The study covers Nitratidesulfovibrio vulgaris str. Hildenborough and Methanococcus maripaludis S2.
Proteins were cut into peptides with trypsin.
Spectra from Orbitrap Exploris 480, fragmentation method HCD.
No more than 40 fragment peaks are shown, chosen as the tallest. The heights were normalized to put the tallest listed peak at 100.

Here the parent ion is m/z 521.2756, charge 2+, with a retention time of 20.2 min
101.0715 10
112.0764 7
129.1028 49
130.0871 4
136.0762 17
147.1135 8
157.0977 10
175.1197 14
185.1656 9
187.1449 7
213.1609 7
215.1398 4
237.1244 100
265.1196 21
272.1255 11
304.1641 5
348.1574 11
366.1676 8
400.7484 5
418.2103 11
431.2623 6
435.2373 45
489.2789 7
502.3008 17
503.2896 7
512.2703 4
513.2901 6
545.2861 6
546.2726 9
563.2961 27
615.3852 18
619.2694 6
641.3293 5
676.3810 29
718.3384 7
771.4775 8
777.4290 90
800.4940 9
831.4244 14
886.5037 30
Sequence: TYTLQPYR (99%)
Chemical formula: C48H72N12O14
Theoretical neutral mass: 1040.5291 Da
Matched intensity: 62%
Cleavages seen: 5 of 7
From protein: Peptide chain release factor 2 (prfB, Q72AX9)
Position in protein: 325-332
Order not fixed by the main ion series: T1-Y2, P6-Y7
Annotated peaks: y1 = 175.1197; y3 = 435.2373; y4 = 563.2961; y5 = 676.3810; y6 = 777.4290; b2 = 265.1196; b3 = 366.1676; y3-NH3 = 418.2103; y4-H2O = 545.2861; y4-NH3 = 546.2726; b3-H2O = 348.1574; a2 = 237.1244; precursor-H2O++ = 512.2703; TL-CO internal = 187.1449; TL internal = 215.1398; immonium Q = 101.0715; immonium Y = 136.0762